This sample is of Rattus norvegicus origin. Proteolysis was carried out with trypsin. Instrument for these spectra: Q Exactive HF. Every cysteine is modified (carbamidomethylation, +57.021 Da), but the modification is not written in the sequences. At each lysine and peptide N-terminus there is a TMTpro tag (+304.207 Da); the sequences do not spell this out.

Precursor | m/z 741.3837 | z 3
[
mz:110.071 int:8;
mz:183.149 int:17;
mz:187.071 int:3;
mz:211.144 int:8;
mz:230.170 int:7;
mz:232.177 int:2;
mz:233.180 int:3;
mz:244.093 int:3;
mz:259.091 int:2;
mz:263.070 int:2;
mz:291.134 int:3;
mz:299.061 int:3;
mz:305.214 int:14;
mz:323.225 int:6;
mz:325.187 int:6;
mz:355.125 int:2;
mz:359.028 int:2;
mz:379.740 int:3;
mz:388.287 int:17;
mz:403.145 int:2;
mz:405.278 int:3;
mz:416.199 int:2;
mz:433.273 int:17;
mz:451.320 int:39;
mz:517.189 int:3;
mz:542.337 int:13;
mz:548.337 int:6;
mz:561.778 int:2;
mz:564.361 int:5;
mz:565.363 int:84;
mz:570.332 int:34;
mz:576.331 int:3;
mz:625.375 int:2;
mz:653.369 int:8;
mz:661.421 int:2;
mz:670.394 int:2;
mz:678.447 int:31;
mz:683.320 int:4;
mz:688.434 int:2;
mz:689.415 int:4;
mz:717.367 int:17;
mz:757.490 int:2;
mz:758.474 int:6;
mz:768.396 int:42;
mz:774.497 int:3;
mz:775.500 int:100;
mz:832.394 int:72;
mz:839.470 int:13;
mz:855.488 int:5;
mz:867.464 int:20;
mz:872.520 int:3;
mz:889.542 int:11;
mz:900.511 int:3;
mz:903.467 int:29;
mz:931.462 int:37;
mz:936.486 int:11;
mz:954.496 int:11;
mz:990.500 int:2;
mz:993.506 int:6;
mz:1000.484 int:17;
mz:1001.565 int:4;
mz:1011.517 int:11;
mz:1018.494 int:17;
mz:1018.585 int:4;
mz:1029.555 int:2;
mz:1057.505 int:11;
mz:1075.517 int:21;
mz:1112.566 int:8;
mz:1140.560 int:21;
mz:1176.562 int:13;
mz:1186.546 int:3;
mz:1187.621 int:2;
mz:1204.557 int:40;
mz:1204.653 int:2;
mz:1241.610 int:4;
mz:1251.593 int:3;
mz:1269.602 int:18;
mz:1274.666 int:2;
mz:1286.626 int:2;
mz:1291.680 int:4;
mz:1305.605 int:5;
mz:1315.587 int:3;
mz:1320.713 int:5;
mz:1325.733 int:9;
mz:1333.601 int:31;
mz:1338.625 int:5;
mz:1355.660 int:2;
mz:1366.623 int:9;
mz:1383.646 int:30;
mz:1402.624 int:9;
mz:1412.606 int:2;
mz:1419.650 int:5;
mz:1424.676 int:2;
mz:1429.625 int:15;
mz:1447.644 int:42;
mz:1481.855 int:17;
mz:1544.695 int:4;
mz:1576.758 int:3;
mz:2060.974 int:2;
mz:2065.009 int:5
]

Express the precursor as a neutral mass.
The neutral mass is 2221.129 Da, from (m/z − 1.00728) × 3.

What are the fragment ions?
110.071 = immonium H, 183.149 = int(PL-CO), 187.071 = int(GE), 211.144 = int(PL), 244.093 = int(EN), 259.091 = int(EE), 263.070 = int(M[Oxidation]D), 305.214 = tag ion, 325.187 = int(NPL), 379.740 = y_4-NH3++, 403.145 = int(SGEE), 405.278 = a_1+, 433.273 = b_1+, 451.320 = y_1+, 542.337 = a_2+, 548.337 = y_2-NH3+, 565.363 = y_2+, 570.332 = b_2+, 653.369 = b_3-CH4SO+, 661.421 = y_3-NH3+, 678.447 = y_3+, 717.367 = b_3+, 757.490 = y_4-H2O+, 758.474 = y_4-NH3+, 768.396 = b_4-CH4SO+, 775.500 = y_4+, 832.394 = b_4+, 867.464 = b_5-CH4SO+, 872.520 = y_5-NH3+, 889.542 = y_5+, 903.467 = a_5+, 931.462 = b_5+, 954.496 = b_6-CH4SO+, 990.500 = a_6+, 1000.484 = b_6-H2O+, 1001.565 = y_6-NH3+, 1011.517 = b_7-CH4SO+, 1018.494 = b_6+, 1018.585 = y_6+, 1057.505 = b_7-H2O+, 1075.517 = b_7+, 1140.560 = b_8-CH4SO+, 1176.562 = a_8+, 1186.546 = b_8-H2O+, 1187.621 = y_8-NH3+, 1204.557 = b_8+, 1204.653 = y_8+, 1269.602 = b_9-CH4SO+, 1274.666 = y_9-NH3+, 1291.680 = y_9+, 1305.605 = a_9+, 1315.587 = b_9-H2O+, 1333.601 = b_9+, 1383.646 = b_10-CH4SO+, 1419.650 = a_10+, 1429.625 = b_10-H2O+, 1447.644 = b_10+, 1544.695 = b_11+

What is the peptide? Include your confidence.
QHM[Oxidation]DVSGEENPLNK
Est. probability: 99%

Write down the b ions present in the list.
b1, b2, b3, b4, b5, b6, b7, b8, b9, b10 and b11.